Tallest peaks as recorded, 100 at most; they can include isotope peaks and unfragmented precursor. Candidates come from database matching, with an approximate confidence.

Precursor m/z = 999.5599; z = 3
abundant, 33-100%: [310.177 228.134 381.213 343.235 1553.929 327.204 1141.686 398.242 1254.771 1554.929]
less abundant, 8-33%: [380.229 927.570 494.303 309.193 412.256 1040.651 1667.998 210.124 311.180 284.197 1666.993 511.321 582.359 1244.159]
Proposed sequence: QVVALAGDGGLAM(+15.99)MLGELLTLTQNKLPVK
Conf.: tentative, 50%
Other possibilities: QVVALAGDGGLAMM(+15.99)LGELLTLTQNKLPVK, tentative, 40%
Neutral mass: 2995.658 Da
Peak assignments for the leading candidate:
  343.235 y3
  927.570 y8
  1040.651 y9
  1141.686 y10
  1254.771 y11
  1553.929 y14
  1666.993 y15
  228.134 b2
  327.204 b3
  398.242 b4
  511.321 b5
  582.359 b6
  284.197 y5-NH3²⁺
  210.124 b2-H2O
  309.193 b3-H2O
  310.177 b3-NH3
  380.229 b4-H2O
  381.213 b4-NH3
  494.303 b5-NH3
  311.180 b3-NH3 13C
  1554.929 y14 13C
  1667.998 y15 13C

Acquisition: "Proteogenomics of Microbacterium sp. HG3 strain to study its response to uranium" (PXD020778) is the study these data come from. Material from Microbacterium sp. was analysed. The study examines the proteome of Microbacterium sp. HG3 exposed to 10 µM uranyl nitrate compared with unexposed control cultures. Samples were taken 30 min, 4 h and 24 h after exposure, and spectra were searched against a protein database derived from the strain's complete genome. Sample details: strain: HG3. Peptides were generated by digestion with trypsin. For these measurements the instrument was Q Exactive HF.